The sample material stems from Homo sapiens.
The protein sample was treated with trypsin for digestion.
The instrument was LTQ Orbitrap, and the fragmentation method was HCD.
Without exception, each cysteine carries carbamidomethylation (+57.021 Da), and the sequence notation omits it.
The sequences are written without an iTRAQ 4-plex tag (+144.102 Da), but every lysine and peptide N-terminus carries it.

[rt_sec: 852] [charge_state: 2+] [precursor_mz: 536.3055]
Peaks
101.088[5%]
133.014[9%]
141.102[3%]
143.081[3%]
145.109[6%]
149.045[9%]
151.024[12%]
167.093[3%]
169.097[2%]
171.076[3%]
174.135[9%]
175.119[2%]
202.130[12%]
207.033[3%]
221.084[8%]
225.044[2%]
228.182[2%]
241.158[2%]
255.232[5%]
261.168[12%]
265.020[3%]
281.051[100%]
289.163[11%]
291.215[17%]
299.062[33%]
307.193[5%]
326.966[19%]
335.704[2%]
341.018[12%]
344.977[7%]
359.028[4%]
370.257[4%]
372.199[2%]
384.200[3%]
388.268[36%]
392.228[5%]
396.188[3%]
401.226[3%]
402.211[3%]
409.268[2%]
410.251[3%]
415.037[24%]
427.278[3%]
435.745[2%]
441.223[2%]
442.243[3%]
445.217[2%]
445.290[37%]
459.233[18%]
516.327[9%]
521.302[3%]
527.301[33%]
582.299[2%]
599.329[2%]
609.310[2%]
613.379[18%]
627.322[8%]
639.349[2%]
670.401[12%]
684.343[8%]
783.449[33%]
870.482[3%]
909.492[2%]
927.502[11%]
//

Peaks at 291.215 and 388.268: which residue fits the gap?
A residue mass of 97.053, that of proline (P), matches the observed gap of 97.053.

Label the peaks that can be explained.
* 291.215 = y1
* 388.268 = y2
* 445.290 = y3
* 516.327 = y4
* 613.379 = y5
* 307.193 = y5²⁺
* 670.401 = y6
* 335.704 = y6²⁺
* 783.449 = y7
* 392.228 = y7²⁺
* 870.482 = y8
* 435.745 = y8²⁺
* 202.130 = b1
* 289.163 = b2
* 402.211 = b3
* 459.233 = b4
* 627.322 = b6
* 684.343 = b7
* 370.257 = y2-H2O
* 427.278 = y3-H2O
* 384.200 = b3-H2O
* 441.223 = b4-H2O
* 609.310 = b6-H2O
* 174.135 = a1
* 261.168 = a2
* 599.329 = a6
* 527.301 = p-H2O²⁺
* 141.102 = internal PA-CO
* 143.081 = internal P[Oxidation]G-CO
* 169.097 = internal PA
* 171.076 = internal P[Oxidation]G
* 396.188 = internal P[Oxidation]GPAG
* 145.109 = cleaved tag

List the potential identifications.
GSP[Oxidation]GPAGPK
ID confidence: high